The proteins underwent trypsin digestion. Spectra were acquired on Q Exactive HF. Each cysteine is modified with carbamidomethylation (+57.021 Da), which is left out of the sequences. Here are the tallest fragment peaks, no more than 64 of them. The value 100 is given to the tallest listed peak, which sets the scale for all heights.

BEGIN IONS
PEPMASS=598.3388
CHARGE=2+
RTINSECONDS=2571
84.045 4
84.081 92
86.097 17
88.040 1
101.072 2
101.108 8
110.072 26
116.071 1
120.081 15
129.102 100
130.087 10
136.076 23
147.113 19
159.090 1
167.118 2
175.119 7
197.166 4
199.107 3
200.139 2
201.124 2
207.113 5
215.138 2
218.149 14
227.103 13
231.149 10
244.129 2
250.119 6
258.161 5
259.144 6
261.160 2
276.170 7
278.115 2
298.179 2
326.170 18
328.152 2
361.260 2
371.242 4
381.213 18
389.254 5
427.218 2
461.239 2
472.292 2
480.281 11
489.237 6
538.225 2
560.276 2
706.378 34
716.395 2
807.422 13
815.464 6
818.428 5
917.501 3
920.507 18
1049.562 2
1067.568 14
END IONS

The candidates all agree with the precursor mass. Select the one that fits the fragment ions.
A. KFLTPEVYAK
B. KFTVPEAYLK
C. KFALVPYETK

(A)
The matched b and y ions number 13 for A, 5 for B and 5 for C.

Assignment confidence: 99%
Matched peaks: 84.045: imm. E-18; 84.081: imm. K-17; 86.097: imm. L/I; 101.108: a1; 120.081: imm. F; 129.102: y1-18; 130.087: y1-17; 136.076: imm. Y; 147.113: y1; 199.107: TP internal; 200.139: y2-18; 201.124: y2-17; 215.138: LT internal; 218.149: y2; 227.103: PE internal; 258.161: b2-18; 259.144: b2-17; 261.160: FL internal; 276.170: b2; 326.170: PEV internal; 328.152: TPE internal; 361.260: a3; 371.242: b3-18; 381.213: y3; 389.254: b3; 427.218: TPEV internal; 472.292: b4-18; 480.281: y4; 489.237: PEVY internal; 706.378: y6; 716.395: b6; 807.422: y7; 815.464: b7; 920.507: y8; 1049.562: b9; 1067.568: y9